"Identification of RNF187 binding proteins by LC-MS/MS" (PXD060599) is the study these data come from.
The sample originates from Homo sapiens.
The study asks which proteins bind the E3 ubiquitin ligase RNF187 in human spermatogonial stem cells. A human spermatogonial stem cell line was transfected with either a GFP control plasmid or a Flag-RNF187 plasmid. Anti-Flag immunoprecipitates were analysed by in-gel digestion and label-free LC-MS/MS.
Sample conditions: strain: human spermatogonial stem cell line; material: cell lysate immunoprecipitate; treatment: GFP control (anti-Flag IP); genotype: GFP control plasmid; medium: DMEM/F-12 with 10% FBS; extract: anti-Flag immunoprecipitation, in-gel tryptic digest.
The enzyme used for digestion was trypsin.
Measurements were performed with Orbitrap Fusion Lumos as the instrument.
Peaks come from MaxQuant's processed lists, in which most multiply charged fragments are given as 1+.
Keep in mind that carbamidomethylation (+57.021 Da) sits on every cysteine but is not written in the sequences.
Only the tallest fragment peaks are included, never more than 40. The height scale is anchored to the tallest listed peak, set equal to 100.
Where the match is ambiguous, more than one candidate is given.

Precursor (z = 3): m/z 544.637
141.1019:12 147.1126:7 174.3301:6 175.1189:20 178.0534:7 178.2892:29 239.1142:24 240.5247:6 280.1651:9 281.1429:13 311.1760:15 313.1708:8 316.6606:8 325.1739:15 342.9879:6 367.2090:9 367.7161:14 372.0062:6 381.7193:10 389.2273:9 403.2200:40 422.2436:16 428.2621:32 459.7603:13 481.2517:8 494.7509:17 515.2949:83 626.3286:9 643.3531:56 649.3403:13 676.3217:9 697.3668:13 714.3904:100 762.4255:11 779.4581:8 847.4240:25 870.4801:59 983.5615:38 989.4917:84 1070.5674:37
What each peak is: y1 +R at 175.1189 | y4 +GPV at 428.2621 | y5 +S at 515.2949 | y6 +Q at 643.3531 | y7 +A at 714.3904 | y8 +K(+27.99) at 870.4801 | y9 +L at 983.5615 | b2 +TH at 239.1142 | b3 +K at 367.2090 | b4 +N at 481.2517 | b6 +PA at 649.3403 | b6^2 at 325.1739 | b7 +L at 762.4255 | b7^2 at 381.7193 | b8^2 +K(+27.99) at 459.7603 | y6-NH3 at 626.3286 | y6-H2O^2 at 313.1708 | y7-NH3 at 697.3668 | b5-NH3^2 at 281.1429 | b6-NH3^2 at 316.6606
Peptide: THKNPALK(+27.99)AQSGPVR (fairly confident)
Modified residues: formylation on K8 | Chemical formula: C70H118N24O21 | Monoisotopic mass: 1630.8903 Da | Protein: Adenylyl cyclase-associated protein 1 (CAP1, Q01518) | Position in protein: 280-294 | Observed mass: 1630.889 Da | Residues the ladder does not order: T1-H2, P5-A6, G12-V14